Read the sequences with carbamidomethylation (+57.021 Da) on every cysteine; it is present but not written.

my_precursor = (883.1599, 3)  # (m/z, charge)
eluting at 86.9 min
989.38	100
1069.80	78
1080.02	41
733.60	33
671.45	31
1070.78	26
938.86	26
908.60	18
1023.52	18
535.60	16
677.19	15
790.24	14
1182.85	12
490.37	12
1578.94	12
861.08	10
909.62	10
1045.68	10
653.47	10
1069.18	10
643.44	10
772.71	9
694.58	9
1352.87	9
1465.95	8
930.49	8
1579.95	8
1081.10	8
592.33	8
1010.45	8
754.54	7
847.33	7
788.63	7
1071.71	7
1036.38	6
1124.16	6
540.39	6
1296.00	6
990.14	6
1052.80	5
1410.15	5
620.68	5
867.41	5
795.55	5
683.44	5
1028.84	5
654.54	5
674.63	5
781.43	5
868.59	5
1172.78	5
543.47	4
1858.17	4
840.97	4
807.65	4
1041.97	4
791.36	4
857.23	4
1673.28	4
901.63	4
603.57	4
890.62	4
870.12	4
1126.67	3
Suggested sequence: SASLQAITPNQQLLLPALNALWER [almost certain]
Calculated monoisotopic mass: 2646.4493 Da
Precursor error: +3.2 ppm
Share of listed intensity explained: 74%
Cleavages seen: 13 of 23
From protein: Uncharacterized protein (Tb09.160.3220, Q38F80)
Location: 1228-1251
Organism: Trypanosoma brucei
Observed mass: 2646.458 Da
Order not shown by the fragments: S1-A6, P9-Q12, P16-A17, E23-R24
Assigned peaks: y3 = 490.37 | y4 = 603.57 | y5 = 674.63 | y6 = 788.63 | y7 = 901.63 | y9 = 1069.80 | y9(2+) = 535.60 | y10 = 1182.85 | y11 = 1296.00 | y16(2+) = 938.86 | y17(2+) = 989.38 | y18(2+) = 1045.68 | b7 = 671.45 | b8 = 772.71 | b12(2+) = 620.68 | b13 = 1352.87 | b13(2+) = 677.19 | b14 = 1465.95 | b14(2+) = 733.60 | b15 = 1578.94 | b15(2+) = 790.24 | b20(2+) = 1023.52 | b21(2+) = 1080.02 | b22(2+) = 1172.78 | y16-H2O = 1858.17 | b6-H2O = 540.39 | b7-H2O = 653.47 | b8-H2O = 754.54 | a7 = 643.44 | b18(2+) or y16-NH3(2+) = 930.49 | y9+i = 1070.78 | b15+i = 1579.95

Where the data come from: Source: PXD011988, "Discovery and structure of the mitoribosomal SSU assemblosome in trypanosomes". Source organism: Trypanosoma brucei brucei TREU927. Conditions of this sample: strain: TREU927; material: affinity-purified mitoribosomal small subunit assembly intermediate. The enzyme used for digestion was trypsin. The spectra were recorded on LTQ Orbitrap Elite. The fragment scans are low resolution (about ±0.5 m/z).